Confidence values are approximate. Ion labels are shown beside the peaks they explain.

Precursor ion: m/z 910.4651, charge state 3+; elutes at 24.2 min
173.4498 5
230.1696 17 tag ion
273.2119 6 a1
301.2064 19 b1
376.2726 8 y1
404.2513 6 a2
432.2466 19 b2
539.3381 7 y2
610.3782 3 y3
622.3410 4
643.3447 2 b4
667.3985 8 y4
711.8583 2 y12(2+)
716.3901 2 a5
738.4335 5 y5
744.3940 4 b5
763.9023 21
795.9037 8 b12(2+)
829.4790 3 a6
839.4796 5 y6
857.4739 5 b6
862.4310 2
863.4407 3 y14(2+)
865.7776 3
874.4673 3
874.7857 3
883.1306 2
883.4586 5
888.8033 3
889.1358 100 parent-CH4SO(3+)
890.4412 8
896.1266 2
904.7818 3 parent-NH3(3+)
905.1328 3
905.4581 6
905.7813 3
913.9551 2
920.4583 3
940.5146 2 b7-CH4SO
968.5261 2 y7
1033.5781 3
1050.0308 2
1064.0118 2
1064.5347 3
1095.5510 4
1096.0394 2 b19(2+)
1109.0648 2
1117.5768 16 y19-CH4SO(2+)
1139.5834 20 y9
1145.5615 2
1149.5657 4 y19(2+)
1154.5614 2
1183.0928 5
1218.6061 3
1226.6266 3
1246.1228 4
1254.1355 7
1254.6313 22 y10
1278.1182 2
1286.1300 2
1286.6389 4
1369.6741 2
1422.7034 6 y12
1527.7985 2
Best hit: [TMT6plex]-AMPNTLM[Oxidation]FRPADGNETAGAYK[TMT6plex]
Confidence: very high, 99%
Elemental formula: C113[13C]8H191N29[15N]2O36S2
Calculated mass: 2728.3719 Da
Bond coverage: 16 of 20
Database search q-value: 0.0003
Residues the ladder does not order: P3-N4, F8-R9, P10-A11, G13-N14

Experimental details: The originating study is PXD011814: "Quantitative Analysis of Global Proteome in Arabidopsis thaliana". Sample species: Arabidopsis thaliana. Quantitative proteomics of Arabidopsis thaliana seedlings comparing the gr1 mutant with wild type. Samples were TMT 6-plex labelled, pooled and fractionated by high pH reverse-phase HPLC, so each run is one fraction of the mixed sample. Conditions of this sample: material: seedling. The peptides come from proteins digested with trypsin. For these measurements the instrument was Q Exactive and fragmentation was done by HCD.